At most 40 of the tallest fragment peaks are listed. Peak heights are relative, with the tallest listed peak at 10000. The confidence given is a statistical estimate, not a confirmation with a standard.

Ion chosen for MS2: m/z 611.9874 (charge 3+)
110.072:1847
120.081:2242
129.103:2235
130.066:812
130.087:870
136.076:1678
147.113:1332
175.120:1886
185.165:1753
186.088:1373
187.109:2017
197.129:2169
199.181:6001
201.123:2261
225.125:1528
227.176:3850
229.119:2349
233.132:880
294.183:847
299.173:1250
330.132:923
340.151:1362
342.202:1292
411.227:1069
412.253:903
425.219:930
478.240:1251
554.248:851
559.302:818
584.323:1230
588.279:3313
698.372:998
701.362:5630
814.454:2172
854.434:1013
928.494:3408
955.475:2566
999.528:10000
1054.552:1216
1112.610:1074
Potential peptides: {"(pyro)-QLDVDILVTGHTHQFK": 0.99}
Elemental formula: C83H128N22O25 | Calculated monoisotopic mass: 1832.9421 Da | Error: -0.9 ppm | Matched intensity: 33% | Bonds covered: 11 of 15 | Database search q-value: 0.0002 | Residues whose order the peaks leave open: Q1-L2, G10-T12, H13-Q14
Peaks accounted for:
955.475 → y8
120.081 → F immonium
129.103 → y1-H2O
197.129 → a2
110.072 → H immonium
225.125 → b2
340.151 → b3
147.113 → y1
342.202 → internal-DIL
478.240 → y8²⁺
584.323 → y10²⁺
1054.552 → y9
854.434 → y7
698.372 → y12²⁺
330.132 → internal-DVD
130.087 → y1-NH3
554.248 → b5
294.183 → y2
559.302 → y4

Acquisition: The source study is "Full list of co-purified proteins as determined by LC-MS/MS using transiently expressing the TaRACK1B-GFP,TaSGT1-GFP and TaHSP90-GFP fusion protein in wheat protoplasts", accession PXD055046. The sample was sourced from Triticum aestivum. Sample details: material: protoplasts; genotype: transient expression of TaSGT1-GFP; treatment: bait TaSGT1-GFP; time: 16 h after transfection; extract: immunoprecipitation eluate. Proteolysis was carried out with trypsin. Spectra were acquired by HCD fragmentation.